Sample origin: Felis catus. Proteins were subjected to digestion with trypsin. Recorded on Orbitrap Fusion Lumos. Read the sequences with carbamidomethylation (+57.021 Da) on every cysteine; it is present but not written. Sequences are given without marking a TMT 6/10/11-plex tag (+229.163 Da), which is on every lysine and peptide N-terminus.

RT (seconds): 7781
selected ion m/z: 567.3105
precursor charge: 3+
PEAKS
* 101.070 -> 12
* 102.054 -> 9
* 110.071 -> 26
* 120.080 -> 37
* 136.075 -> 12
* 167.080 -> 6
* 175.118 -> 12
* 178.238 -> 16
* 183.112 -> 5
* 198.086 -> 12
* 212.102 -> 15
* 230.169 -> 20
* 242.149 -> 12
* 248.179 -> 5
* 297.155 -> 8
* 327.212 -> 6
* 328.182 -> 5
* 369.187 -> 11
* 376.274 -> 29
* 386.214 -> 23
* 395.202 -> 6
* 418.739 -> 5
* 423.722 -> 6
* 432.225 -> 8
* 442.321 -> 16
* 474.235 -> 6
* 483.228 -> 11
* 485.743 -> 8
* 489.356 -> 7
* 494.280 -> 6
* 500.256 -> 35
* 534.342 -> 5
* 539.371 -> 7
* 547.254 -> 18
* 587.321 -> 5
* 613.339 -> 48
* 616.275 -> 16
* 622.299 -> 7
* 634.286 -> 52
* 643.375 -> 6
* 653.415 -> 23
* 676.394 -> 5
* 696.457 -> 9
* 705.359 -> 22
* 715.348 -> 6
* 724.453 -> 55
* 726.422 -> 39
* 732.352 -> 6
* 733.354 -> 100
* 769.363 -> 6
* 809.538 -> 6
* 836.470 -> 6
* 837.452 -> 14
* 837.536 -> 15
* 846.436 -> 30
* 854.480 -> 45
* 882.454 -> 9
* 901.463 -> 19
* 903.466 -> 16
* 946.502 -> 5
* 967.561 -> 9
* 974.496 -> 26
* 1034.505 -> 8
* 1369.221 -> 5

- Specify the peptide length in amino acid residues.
  13 residues in total.

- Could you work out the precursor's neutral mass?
  Subtract 1.00728 from the m/z and multiply the result by 3: 1698.910 Da.

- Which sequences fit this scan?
  SDDSVIQLLNPNR
Confidence: firm, 99%

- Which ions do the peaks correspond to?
  101.070 → immonium Q
175.118 → y1
212.102 → int. NP
230.169 → intact tag
242.149 → int. IQ
369.187 → y3-NH3
386.214 → y3
432.225 → b2
483.228 → y4-NH3
500.256 → y4
547.254 → b3
613.339 → y5
616.275 → b4-H2O
634.286 → b4
705.359 → a5
715.348 → b5-H2O
726.422 → y6
733.354 → b5
837.452 → y7-NH3
846.436 → b6
854.480 → y7
946.502 → a7
967.561 → y8
974.496 → b7

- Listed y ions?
  y1, y3, y4, y5, y6, y7 and y8.

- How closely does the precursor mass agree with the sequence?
  The calculated value is m/z 567.3107, and the resulting error is -0.4 ppm.

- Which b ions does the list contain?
  b2, b3, b4, b5, b6 and b7.